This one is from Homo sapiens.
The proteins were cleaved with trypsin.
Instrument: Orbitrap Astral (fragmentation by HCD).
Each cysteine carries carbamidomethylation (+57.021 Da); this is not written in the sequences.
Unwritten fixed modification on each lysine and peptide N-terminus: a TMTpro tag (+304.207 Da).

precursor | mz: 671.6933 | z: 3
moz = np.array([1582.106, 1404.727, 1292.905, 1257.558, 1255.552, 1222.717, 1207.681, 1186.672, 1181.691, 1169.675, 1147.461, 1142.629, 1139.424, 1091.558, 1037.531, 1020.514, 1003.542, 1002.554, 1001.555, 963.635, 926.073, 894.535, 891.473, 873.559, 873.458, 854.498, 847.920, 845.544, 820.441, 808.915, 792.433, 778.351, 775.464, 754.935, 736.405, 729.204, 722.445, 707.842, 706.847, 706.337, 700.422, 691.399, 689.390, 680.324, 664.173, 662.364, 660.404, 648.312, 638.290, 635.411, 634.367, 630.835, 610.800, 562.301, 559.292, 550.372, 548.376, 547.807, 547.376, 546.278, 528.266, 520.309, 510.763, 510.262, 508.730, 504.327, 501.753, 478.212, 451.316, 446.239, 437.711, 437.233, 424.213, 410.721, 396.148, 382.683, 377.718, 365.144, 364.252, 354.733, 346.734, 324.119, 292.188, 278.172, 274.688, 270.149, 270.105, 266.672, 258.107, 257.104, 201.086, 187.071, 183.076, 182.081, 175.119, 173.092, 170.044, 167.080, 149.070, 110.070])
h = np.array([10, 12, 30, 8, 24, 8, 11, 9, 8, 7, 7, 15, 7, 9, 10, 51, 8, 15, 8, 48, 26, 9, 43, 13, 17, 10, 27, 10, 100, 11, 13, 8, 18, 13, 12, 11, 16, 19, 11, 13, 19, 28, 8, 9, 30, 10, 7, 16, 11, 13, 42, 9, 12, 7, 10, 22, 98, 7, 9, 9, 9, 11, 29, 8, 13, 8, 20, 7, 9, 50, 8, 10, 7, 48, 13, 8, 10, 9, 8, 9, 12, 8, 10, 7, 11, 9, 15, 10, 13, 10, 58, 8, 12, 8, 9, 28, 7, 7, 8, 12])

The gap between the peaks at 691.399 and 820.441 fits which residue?
Gap of 129.042 observed, consistent with residue mass 129.043 for glutamate (E).

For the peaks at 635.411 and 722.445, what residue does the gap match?
The residue matching the gap of 87.034 is serine (S), residue mass 87.032.

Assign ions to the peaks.
y(2)²⁺	274.688
a(1)	364.252
y(1)	451.316
y(2)	548.376
b(3)	634.367
y(3)	635.411
b(4)	691.399
y(4)	722.445
y(5)-H2O	775.464
b(5)	820.441
b(6)-H2O	873.458
b(6)	891.473
b(7)	1020.514
b(8)	1091.558

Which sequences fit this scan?
SLEGEAEAEASSPK, 99%

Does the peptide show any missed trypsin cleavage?
No missed cleavages.